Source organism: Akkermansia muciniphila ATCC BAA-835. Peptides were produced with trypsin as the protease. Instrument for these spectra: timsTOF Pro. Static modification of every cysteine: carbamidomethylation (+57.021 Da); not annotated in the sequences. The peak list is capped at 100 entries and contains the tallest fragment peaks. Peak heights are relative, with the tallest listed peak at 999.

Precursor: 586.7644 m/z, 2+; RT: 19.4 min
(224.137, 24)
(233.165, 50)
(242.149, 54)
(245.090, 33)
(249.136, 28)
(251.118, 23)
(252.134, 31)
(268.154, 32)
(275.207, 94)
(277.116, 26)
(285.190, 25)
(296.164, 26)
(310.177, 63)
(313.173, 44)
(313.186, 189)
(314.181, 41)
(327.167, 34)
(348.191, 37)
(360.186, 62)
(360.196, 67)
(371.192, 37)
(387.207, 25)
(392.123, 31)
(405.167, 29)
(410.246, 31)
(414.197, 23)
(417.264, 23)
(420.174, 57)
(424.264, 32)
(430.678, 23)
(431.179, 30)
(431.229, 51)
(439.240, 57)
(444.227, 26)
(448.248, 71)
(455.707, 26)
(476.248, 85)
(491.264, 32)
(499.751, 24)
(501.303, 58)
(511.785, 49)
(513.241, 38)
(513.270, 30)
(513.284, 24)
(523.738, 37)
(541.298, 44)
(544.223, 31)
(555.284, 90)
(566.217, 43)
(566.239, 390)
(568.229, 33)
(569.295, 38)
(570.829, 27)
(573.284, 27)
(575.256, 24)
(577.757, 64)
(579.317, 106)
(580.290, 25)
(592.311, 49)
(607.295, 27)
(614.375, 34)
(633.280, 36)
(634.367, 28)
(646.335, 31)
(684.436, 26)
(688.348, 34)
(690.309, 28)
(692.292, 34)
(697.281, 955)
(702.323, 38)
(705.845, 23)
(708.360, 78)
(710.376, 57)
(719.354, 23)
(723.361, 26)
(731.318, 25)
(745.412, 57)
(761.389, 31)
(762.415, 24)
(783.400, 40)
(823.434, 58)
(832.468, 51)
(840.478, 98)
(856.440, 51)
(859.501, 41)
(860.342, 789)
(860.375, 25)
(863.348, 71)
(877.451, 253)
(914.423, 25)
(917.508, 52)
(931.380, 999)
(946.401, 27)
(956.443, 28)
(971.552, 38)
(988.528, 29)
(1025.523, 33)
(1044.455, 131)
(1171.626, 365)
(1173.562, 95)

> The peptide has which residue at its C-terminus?
R (arginine).

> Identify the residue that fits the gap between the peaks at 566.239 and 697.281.
Observed 131.042, residue mass 131.040, matched to methionine (M).

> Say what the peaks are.
* 566.239 = y4
* 697.281 = y5
* 860.342 = y6
* 430.678 = y6(2+)
* 931.380 = y7
* 1044.455 = y8
* 242.149 = b3
* 313.186 = b4
* 476.248 = b5
* 607.295 = b6
* 420.174 = y3-NH3
* 224.137 = b3-H2O
* 285.190 = a4
* 577.757 = prec-H2O(2+)
* 348.191 = internal LAY

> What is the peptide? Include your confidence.
GALAYMEMMR (0.99)

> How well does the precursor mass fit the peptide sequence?
m/z calculated: 586.7667. Resulting error: -3.9 ppm.

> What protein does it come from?
DUF374 domain-containing protein (Amuc_1640, B2UM16), residues 113 to 122.

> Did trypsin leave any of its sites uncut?
Missed sites: 0.